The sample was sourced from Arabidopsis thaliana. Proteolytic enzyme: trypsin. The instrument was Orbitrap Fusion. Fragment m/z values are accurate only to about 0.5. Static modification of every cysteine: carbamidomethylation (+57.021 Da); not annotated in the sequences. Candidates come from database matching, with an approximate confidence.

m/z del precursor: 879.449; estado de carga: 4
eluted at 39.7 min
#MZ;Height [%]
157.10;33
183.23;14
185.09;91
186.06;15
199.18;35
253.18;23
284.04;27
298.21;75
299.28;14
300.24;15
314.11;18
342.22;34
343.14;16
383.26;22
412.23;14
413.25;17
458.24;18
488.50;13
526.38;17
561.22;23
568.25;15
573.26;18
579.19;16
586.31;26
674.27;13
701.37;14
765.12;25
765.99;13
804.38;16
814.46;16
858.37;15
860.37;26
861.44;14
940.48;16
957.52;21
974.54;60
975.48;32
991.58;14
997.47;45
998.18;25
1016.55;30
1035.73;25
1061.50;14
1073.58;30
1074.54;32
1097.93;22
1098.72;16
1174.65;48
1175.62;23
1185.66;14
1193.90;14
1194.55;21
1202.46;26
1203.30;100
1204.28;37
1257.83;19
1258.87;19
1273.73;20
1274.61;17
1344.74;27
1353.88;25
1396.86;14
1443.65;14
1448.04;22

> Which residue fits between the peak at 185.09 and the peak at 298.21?
The gap amounts to 113.12; the matching residue is leucine or isoleucine (L/I) at residue mass 113.08.

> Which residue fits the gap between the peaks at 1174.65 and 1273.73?
The separation is 99.08, consistent with valine (V) at residue mass 99.07.

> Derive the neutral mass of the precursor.
3513.767 Da, i.e. (m/z − 1.00728) × 4.

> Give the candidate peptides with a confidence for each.
LAIIDPTSGDQPLYNEDKTVAVTVNGEIYNHK, probability 98%

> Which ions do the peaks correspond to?
y2+ 284.04
y4+ 561.22
y5+ 674.27
y7+ 860.37
y8+ 974.54
y9+ 1073.58
y10+ 1174.65
y11+ 1273.73
y12+ 1344.74
y13+ 1443.65
y19++ 1097.93
y21++ 1202.46
y27+++ 997.47
y28+++ 1035.73
b2+ 185.09
b3+ 298.21
b5+ 526.38
y8-NH3+ 957.52
y22-H2O++ 1257.83
a2+ 157.10
y7+ M+1 861.44
y8+ M+1 975.48
y10+ M+1 1175.62
y11+ M+1 1274.61

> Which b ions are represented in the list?
b2, b3 and b5.

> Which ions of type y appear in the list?
y2, y4, y5, y7, y8, y9, y10, y11, y12, y13, y19, y21, y27 and y28.

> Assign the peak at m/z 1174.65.
That peak, m/z 1174.65, is y10+: the last 10 residues (TVNGEIYNHK), charge 1+.

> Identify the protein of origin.
Asparagine synthetase [glutamine-hydrolyzing] 2 (ASN2, Q9LV77), residues 51 to 82; it is shared, with other genes numbering 1.